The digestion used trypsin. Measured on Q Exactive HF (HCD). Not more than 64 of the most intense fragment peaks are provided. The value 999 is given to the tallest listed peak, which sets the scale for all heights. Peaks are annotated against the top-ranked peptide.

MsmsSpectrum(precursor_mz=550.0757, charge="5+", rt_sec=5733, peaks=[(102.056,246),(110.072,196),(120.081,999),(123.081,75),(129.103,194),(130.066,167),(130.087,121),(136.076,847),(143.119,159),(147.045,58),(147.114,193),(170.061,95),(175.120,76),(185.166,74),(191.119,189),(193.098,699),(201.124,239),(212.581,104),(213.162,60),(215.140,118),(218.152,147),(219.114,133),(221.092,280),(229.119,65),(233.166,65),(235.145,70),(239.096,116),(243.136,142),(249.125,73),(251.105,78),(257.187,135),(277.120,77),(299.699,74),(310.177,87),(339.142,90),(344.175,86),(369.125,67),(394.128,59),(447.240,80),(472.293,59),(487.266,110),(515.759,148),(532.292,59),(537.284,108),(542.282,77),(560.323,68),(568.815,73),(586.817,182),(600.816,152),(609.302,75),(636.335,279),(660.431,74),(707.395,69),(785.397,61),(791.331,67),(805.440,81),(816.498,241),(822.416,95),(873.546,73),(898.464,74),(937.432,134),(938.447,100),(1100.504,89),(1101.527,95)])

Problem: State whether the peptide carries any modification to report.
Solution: Yes, record oxidation on M9.

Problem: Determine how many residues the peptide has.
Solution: 23 residues in total.

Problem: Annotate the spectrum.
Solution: imm(F) at 120.08; imm(Y) at 136.08; b12++ at 636.34; imm(E) at 102.06; EV-CO internal at 201.12; imm(H) at 110.07; y1-H2O at 129.10; y1 at 147.11; AF-CO internal at 191.12; b11++ at 600.82; b9++ at 515.76; b2 at 243.14; y7 at 937.43; AF internal at 219.11; y1-NH3 at 130.09; a2 at 215.14; y6 at 822.42; y8 at 1100.50; y2 at 310.18; b9+++ at 344.18; y3 at 447.24; FE internal at 277.12; b10-H2O++ at 542.28; LV-CO internal at 185.17; FE-CO internal at 249.13; y5 at 707.40; y4 at 560.32; EV internal at 229.12; LV internal at 213.16; YDD internal at 394.13

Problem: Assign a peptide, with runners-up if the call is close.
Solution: LELVHHGPM(ox)AVAFEVYDDFLHYK [0.99]

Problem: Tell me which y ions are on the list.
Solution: y1, y2, y3, y4, y5, y6, y7 and y8.

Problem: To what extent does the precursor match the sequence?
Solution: The expected m/z is 550.0725, making the error +5.8 ppm.

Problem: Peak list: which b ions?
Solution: b2, b9, b11 and b12.